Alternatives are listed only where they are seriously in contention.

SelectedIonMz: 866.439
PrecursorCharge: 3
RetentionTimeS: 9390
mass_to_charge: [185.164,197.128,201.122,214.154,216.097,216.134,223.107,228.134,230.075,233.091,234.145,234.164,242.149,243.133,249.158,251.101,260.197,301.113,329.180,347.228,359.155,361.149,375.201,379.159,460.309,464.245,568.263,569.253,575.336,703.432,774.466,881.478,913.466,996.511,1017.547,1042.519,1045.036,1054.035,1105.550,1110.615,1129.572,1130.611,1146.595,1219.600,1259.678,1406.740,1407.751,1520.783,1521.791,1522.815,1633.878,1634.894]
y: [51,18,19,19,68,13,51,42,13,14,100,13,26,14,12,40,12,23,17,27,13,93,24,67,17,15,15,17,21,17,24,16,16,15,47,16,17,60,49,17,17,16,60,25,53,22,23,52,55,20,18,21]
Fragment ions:
* 234.145 = y2
* 347.228 = y3
* 460.309 = y4
* 575.336 = y5
* 703.432 = y6
* 774.466 = y7
* 1017.547 = y9
* 1146.595 = y10
* 1259.678 = y11
* 1406.740 = y12
* 1520.783 = y13
* 1633.878 = y14
* 881.478 = y15++
* 996.511 = y17++
* 251.101 = b2
* 379.159 = b3
* 216.134 = y2-H2O
* 1129.572 = y10-NH3
* 1045.036 = y18-NH3++
* 233.091 = b2-H2O
* 361.149 = b3-H2O
* 223.107 = a2
* 201.122 = int IS
* 214.154 = int QL-CO
* 216.097 = int SQ
* 228.134 = int LN
* 242.149 = int QL
* 243.133 = int LE
* 329.180 = int SQL
* 359.155 = int TEQ
* 375.201 = int INF
* 1407.751 = y12 M+1
* 1521.791 = y13 M+1
* 1634.894 = y14 M+1
Peptide: YSQLNTEQINFLENEAKDIISK
Certainty: 99%
Mods: none; Calculated mass: 2596.3021 Da; Cleavages seen: 16 of 21; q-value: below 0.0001; Source protein: Uncharacterized protein YMR160W (YMR160W, Q03823); Position in protein: 111-132; Organism: Saccharomyces cerevisiae; Observed mass: 2596.295 Da; Residues the ladder does not order: Y1-S2, L4-N5, T6-E7, N14-E15, S21-K22

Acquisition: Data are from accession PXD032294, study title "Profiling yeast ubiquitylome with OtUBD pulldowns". Source organism: Saccharomyces cerevisiae. Experimental condition: material: whole cell lysate, affinity pulldown eluate; medium: YPD; time: mid-exponential phase. Protein digestion was performed with trypsin. The instrument was Q Exactive.